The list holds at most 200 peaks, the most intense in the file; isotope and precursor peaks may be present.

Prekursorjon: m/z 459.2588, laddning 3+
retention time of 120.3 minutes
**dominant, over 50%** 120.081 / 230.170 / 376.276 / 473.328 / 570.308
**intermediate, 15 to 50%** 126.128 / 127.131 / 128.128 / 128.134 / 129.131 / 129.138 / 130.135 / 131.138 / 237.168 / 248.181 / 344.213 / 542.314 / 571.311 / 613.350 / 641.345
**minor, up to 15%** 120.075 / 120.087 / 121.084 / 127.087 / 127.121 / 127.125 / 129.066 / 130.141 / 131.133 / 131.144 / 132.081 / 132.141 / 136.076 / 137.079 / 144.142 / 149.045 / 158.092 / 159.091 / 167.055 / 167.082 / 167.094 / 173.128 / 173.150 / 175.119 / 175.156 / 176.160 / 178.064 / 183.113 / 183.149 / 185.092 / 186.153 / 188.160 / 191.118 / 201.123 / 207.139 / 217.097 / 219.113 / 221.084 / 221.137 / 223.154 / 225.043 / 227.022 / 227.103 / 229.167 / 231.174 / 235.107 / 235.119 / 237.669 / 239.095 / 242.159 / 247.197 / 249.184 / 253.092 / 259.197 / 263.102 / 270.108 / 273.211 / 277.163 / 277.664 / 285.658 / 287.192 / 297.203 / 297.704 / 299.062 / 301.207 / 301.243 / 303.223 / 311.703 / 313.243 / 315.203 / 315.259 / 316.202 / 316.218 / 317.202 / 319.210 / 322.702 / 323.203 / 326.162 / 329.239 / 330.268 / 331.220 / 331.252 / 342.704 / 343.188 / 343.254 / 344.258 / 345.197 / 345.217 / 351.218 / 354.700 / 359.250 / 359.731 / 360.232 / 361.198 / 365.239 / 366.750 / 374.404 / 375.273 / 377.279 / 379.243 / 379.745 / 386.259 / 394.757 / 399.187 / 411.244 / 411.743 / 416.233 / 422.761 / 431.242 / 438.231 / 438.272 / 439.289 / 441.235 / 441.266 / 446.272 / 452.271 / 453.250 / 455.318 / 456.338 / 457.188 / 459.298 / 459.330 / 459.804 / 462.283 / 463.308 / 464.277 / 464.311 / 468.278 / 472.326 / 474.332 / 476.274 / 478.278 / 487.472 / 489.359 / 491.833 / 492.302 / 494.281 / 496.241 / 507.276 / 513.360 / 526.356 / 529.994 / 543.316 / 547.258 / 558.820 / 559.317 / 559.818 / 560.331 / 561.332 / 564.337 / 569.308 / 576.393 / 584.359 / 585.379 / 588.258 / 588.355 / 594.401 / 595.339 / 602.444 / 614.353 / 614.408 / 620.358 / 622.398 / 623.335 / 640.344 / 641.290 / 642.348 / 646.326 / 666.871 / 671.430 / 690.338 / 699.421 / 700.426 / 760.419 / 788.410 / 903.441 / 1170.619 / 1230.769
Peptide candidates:
1. (tmt)-GGPEAFDPK(tmt) - 99%
PTMs: a TMT 6/10/11-plex tag on the N-terminus and a TMT 6/10/11-plex tag on K9
Elemental formula: C57[13C]8H100N12[15N]2O18
Theoretical neutral mass: 1374.7549 Da
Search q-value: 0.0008
Species: Homo sapiens
Peaks accounted for: 376.276: y1 | 473.328: y2 | 237.168: y2 2+ | 588.355: y3 | 287.192: b1 | 344.213: b2 | 441.266: b3 | 570.308: b4 | 641.345: b5 | 788.410: b6 | 903.441: b7 | 359.250: y1-NH3 | 455.318: y2-H2O | 623.335: b5-H2O | 259.197: a1 | 316.218: a2 | 542.314: a4 | 613.350: a5 | 760.419: a6 | 191.118: int AF-CO | 219.113: int AF | 227.103: int PE | 235.107: int FD-CO | 263.102: int FD | 120.081: immonium F | 230.170: intact tag | 126.128: reporter | 127.121: reporter | 127.125: reporter | 127.131: reporter | 128.128: reporter | 128.134: reporter | 129.131: reporter | 129.138: reporter | 130.135: reporter | 130.141: reporter | 131.133: reporter | 131.138: reporter | 131.144: reporter | 121.084: immonium F isotope | 132.141: reporter isotope | 231.174: intact tag isotope | 237.669: y2 2+ isotope | 345.217: b2 isotope | 377.279: y1 isotope | 474.332: y2 isotope | 543.316: a4 isotope | 571.311: b4 isotope | 614.353: a5 isotope | 642.348: b5 isotope

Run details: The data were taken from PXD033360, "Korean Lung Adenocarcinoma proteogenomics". organism=Homo sapiens. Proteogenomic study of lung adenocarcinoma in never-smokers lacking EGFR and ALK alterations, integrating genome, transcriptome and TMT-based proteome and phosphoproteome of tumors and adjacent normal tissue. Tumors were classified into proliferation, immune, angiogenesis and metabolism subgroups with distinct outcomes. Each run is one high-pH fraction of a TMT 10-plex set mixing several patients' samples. Experimental condition: material: lung tissue; clinical group: never-smoker lung adenocarcinoma without EGFR or ALK alteration; extract: tryptic peptides, high-pH reversed-phase fraction, global proteome; fraction: 7. Digestion: trypsin. Which instrument and fragmentation? Q Exactive and HCD.